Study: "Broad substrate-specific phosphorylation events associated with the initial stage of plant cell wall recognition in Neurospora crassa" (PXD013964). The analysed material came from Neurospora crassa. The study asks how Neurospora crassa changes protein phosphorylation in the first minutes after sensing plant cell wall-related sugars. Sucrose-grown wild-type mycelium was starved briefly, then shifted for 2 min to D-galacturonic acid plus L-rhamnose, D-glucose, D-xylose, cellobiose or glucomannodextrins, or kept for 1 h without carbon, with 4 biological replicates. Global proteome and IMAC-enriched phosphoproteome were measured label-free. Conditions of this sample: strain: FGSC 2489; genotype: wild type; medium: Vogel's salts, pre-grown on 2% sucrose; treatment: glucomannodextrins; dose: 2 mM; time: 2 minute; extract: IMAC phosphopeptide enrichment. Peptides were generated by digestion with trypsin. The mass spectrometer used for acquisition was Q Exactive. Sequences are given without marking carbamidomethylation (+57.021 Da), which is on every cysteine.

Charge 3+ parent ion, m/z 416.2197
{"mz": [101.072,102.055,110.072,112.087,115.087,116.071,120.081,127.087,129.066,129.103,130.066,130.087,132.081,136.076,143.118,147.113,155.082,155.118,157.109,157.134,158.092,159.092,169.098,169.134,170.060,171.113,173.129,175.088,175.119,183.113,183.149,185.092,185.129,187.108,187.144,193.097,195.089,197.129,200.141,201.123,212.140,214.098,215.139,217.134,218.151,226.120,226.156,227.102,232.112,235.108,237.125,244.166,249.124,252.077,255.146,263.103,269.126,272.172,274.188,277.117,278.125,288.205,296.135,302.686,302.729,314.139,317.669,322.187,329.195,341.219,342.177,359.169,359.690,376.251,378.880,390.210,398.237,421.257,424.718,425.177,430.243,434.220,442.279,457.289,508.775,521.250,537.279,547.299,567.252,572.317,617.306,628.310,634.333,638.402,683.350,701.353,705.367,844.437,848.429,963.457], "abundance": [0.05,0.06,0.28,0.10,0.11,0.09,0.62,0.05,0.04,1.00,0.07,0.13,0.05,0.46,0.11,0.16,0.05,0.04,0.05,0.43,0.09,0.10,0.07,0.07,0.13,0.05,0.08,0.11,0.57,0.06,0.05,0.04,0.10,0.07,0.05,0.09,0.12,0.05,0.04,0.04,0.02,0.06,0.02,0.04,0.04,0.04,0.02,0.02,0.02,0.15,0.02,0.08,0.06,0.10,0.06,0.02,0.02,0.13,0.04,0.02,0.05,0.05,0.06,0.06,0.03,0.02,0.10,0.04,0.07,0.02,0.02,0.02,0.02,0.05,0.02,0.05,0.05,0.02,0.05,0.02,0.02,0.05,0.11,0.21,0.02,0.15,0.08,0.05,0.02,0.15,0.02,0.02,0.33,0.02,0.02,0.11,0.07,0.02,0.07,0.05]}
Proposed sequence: AIVDFEDGKPR
Assignment confidence: 0.99
Elemental formula: C55H87N15O18 | Calculated monoisotopic mass: 1245.6354 Da | Precursor error: +1.5 ppm | Bond coverage: 8 of 10 | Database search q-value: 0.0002 | From protein: alcohol dehydrogenase (NADP(+)) (NCU08402, Q7SC51) | Organism: Neurospora crassa | Precursor neutral mass: 1245.637 Da
Peak labels: y1 +R at 175.119 | y2 +P at 272.172 | y4 +GK at 457.289 | y5 +D at 572.317 | y6 +E at 701.353 | y7 +F at 848.429 | y7++ at 424.718 | y8 +D at 963.457 | b2 +AI at 185.129 | y1-H2O at 157.109 | y1-NH3 at 158.092 | y2-NH3 at 255.146 | y6-H2O at 683.350 | y6-H2O++ at 342.177 | a2 at 157.134 | E immonium at 102.055 | R-NH3 immonium at 112.087 | F immonium at 120.081